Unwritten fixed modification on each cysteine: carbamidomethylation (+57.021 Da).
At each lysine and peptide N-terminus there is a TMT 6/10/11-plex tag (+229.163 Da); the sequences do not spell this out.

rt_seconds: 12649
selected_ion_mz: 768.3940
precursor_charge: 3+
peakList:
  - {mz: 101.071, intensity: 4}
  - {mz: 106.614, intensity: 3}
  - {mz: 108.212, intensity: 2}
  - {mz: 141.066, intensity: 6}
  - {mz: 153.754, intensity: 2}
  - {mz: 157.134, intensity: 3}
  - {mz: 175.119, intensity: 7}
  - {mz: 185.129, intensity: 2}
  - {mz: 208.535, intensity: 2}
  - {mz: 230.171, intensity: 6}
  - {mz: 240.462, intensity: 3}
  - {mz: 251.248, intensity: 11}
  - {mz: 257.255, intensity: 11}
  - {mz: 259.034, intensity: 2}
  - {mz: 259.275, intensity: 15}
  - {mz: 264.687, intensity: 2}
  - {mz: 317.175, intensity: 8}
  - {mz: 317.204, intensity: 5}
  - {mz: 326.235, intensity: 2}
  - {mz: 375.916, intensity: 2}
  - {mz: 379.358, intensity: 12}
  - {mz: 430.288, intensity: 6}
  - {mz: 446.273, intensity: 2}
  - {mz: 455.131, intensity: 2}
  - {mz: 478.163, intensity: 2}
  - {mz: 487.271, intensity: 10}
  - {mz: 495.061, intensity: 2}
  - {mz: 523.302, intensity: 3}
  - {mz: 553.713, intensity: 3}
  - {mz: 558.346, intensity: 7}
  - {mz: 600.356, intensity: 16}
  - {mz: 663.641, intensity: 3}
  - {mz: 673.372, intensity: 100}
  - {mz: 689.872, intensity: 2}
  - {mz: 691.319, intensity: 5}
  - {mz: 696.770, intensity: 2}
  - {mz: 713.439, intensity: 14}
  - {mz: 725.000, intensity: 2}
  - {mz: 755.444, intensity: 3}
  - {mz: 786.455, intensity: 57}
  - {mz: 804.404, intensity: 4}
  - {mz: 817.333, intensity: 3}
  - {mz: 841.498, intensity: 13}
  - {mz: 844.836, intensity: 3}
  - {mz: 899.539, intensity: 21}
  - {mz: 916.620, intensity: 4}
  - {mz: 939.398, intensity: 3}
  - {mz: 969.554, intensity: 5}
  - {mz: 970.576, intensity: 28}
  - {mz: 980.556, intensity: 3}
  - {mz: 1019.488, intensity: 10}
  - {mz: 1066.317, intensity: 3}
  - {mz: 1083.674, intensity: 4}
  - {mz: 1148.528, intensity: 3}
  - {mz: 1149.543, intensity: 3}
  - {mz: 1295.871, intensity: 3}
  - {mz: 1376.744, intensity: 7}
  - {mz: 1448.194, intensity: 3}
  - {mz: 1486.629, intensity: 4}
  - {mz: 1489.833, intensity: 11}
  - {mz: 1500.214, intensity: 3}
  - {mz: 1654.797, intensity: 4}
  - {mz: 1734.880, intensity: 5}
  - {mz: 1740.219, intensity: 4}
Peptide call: QEIIQQWENTLEQMQR - 99%
Modifications: only the fixed ones; Chemical formula: C96[13C]4H160N27[15N]O32S; Precursor error: +1.0 ppm; Explained intensity: 19%; Cleavages seen: 10 of 15; From protein: Coiled-coil domain-containing protein 39 (MGAL_10B087466, A0A8B6DXB5); Position in protein: 224-239; Organism: Mytilus galloprovincialis
Peak labels: 175.12 y1 | 691.32 y5 | 804.40 y6 | 1019.49 y8 | 1148.53 y9 | 487.27 b2 | 600.36 b3 | 713.44 b4 | 841.50 b5 | 969.55 b6 | 101.07 immonium Q | 230.17 intact tag

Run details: Sample origin: Mytilus galloprovincialis. Conditions of this sample: run type: fraction series; material: gills; mixed conditions: control, solvent control (acetone) and TDCPP 10 µg/L at 7 and 28 days; extract: high pH reversed-phase peptide fraction; fraction: fraction 6. Proteolytic enzyme: trypsin. The mass spectrometer used for acquisition was LTQ Orbitrap Elite.